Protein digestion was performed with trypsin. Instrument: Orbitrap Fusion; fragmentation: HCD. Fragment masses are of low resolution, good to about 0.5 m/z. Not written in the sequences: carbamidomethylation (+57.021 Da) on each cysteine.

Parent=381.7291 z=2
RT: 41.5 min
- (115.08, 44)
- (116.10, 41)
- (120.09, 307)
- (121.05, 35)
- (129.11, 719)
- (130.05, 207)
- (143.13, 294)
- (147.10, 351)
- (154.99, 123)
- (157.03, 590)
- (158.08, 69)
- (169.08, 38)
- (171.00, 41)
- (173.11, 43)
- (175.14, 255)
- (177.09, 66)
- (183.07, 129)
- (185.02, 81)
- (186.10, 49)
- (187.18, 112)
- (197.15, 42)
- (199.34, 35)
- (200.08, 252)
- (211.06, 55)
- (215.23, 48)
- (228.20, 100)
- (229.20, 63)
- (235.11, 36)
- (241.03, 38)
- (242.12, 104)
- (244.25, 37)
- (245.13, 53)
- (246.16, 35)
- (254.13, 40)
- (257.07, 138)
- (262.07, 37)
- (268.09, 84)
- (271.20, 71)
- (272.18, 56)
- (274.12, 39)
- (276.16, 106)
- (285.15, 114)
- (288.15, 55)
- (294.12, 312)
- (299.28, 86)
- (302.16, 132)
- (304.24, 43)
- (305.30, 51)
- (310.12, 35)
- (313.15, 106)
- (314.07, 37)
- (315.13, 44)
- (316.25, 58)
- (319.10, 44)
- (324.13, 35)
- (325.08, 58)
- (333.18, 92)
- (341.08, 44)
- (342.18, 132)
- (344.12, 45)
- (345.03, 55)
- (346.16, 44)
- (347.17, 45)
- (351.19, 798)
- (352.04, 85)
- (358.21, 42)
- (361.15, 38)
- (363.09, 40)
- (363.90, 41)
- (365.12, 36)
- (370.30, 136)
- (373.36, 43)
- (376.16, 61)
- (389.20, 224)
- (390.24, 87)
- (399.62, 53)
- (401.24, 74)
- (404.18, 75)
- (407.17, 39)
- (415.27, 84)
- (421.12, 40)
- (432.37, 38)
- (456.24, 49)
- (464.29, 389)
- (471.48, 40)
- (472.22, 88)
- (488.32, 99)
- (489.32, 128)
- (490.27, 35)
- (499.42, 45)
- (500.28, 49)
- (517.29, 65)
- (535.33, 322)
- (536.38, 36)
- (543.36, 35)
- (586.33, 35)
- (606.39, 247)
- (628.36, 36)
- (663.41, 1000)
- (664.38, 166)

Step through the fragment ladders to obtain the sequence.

Precursor (2+) at m/z 381.7291: neutral mass 761.444 Da.

Start at 19.018 (water plus a proton) and follow the y series from the C-terminus:
y1 147.10: +128.08 = K/Q
y2 294.12: +147.02 = F
y3 351.19: +57.07 = G
y4 464.29: +113.10 = L/I
y5 535.33: +71.04 = A
y6 606.39: +71.06 = A
y7 663.41: +57.02 = G
Whole peptide (MH+) minus the last y ion: 99.04 = V

b ions read from the N-terminal end; the starting point is a proton (1.007):
b? 157.03: +156.02 = a gap that could be R, or G + V
b? 228.20: +71.17 = A
b? 299.28: +71.08 = A

Assigned peptide VGAALGFK, theoretical mass 761.444 Da. Note that the steps do not separate L from I or K from Q.

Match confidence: almost certain
Interpreted peaks:
147.10: y1
294.12: y2
351.19: y3
464.29: y4
535.33: y5
606.39: y6
663.41: y7
157.03: b2
228.20: b3
299.28: b4
276.16: y2-H2O
333.18: y3-H2O
129.11: a2
200.08: a3
120.09: imm F
352.04: y3+i
536.38: y5+i
664.38: y7+i